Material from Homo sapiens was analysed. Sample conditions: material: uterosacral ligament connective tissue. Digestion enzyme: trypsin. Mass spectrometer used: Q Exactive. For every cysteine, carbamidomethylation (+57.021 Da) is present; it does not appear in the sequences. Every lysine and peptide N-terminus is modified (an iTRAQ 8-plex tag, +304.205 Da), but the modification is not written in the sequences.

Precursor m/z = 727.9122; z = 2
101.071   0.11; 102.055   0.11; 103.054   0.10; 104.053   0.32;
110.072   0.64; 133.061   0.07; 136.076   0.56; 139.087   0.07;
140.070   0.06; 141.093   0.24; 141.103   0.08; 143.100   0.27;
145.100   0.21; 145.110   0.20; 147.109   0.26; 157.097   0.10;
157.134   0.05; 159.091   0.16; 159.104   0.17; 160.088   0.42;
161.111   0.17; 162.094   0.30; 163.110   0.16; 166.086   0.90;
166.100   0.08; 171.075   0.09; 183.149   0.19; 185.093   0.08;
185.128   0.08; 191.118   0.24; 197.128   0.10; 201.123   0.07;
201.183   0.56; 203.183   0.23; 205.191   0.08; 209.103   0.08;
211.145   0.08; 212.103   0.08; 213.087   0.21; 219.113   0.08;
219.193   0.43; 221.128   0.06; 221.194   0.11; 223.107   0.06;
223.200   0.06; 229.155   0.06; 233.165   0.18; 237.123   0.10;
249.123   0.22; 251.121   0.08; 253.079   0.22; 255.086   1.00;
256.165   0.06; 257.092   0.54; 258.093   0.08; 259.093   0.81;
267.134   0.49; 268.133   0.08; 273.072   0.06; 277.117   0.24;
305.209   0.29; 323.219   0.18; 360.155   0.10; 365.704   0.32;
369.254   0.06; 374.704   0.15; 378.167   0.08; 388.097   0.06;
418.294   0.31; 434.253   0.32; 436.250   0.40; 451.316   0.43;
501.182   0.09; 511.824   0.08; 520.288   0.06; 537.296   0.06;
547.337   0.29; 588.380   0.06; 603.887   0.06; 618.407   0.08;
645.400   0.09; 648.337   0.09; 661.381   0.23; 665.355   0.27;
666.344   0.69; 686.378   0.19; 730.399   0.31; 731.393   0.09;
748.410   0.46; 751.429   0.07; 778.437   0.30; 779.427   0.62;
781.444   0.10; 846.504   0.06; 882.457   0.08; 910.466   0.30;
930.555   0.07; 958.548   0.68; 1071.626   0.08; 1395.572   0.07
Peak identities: 166.086 y1 +F, 237.123 y2 +A, 434.253 b1 +E, 547.337 b2 +L, 661.381 b3 +N, 748.410 b4 +S, 958.548 b6 +PI, 1071.626 b7 +L, 219.113 y2-H2O, 730.399 b4-H2O, 930.555 a6, 102.055 imm. E, 305.209 tag ion
Shortlist: {"ELNSPILFAF": "confident"}
Error: -1.7 ppm; Intensity explained: 18%; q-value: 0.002; Organism: Homo sapiens; Observed mass: 1453.810 Da